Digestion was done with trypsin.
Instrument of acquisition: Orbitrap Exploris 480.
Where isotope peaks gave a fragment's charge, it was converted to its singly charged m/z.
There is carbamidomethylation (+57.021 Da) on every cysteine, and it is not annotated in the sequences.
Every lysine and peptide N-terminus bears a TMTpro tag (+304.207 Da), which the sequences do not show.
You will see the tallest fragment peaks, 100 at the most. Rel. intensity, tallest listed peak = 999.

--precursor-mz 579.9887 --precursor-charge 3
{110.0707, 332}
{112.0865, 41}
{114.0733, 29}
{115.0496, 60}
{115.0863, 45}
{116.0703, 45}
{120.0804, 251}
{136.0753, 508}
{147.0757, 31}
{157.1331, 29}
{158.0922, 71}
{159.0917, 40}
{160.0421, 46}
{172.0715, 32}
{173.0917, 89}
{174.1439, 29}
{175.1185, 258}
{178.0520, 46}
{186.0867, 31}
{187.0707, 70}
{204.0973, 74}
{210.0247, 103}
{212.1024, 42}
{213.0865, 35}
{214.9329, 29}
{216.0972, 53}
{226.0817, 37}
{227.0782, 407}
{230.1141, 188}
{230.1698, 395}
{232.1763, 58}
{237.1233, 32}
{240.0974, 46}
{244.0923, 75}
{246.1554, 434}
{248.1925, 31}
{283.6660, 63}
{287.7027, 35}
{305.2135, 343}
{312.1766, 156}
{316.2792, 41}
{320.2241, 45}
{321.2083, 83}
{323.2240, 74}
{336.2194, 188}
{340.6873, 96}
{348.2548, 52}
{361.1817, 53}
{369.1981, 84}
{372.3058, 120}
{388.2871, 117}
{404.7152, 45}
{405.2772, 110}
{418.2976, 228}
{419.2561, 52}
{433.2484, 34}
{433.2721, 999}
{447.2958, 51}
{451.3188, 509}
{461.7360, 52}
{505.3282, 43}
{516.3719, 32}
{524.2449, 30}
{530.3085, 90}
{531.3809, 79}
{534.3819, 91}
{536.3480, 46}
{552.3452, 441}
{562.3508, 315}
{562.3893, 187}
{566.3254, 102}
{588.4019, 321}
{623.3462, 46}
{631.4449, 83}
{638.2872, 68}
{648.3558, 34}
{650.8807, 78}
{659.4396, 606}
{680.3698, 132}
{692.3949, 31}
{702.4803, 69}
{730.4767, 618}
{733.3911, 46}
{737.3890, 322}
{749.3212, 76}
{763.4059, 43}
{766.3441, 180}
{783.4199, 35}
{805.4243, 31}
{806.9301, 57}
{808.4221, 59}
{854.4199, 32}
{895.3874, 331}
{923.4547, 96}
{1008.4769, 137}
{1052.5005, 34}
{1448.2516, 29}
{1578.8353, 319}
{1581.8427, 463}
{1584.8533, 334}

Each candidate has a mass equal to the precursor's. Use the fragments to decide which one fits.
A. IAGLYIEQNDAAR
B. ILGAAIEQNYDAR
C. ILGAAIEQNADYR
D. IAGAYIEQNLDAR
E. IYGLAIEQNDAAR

Candidate B, ILGAAIEQNYDAR. b and y ions matched: 4 for A, 13 for B, 11 for C, 4 for D and 3 for E.

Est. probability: 99%
What each peak is: 730.4767 (b5) | 659.4396 (b4) | 136.0753 (immonium Y) | 246.1554 (y2) | 305.2135 (intact tag) | 895.3874 (y7) | 588.4019 (b3) | 175.1185 (y1) | 418.2976 (b1) | 766.3441 (y6) | 1008.4769 (y8) | 631.4449 (a4) | 531.3809 (b2) | 749.3212 (y6-NH3) | 158.0922 (y1-NH3) | 702.4803 (a5) | 638.2872 (y5) | 361.1817 (y3) | 112.0865 (immonium R-NH3) | 524.2449 (y4)